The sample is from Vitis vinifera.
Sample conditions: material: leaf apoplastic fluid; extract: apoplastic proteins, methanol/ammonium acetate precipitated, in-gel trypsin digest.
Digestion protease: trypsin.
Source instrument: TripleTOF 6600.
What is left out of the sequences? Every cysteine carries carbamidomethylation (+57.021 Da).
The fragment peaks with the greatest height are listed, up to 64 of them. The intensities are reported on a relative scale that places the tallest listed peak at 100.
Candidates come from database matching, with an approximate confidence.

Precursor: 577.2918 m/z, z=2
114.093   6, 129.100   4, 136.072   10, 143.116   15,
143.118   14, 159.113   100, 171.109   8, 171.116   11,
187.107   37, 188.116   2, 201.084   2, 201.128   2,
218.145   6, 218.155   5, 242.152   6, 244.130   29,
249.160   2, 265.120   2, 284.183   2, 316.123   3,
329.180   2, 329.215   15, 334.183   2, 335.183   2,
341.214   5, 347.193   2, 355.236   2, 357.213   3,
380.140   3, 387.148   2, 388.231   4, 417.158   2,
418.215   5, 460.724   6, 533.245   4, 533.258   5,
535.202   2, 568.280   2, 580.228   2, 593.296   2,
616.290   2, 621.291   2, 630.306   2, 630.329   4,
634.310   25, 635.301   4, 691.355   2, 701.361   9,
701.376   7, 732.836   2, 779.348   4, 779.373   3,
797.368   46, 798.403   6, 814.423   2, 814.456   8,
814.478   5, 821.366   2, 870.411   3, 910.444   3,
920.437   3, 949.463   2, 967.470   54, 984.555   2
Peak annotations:
218.155 → y2
347.193 → y3
533.258 → y5
634.310 → y6
797.368 → y7
910.444 → y8
967.470 → y9
187.107 → b2
244.130 → b3
357.213 → b4
129.100 → y1-H2O
329.180 → y3-H2O
616.290 → y6-H2O
779.348 → y7-H2O
949.463 → y9-H2O
159.113 → a2
329.215 → a4
568.280 → parent-H2O²⁺
143.118 → int. GI-CO
171.109 → int. GI
201.084 → int. AE
265.120 → int. YT
380.140 → int. YTD
387.148 → int. DAEA
417.158 → int. TDAE
Sequences that fit:
#1 SVGIYTDAEAK: 99%
PTMs: none; Monoisotopic mass: 1152.5663 Da; Share of listed intensity explained: 69%; Bond coverage: 7 of 10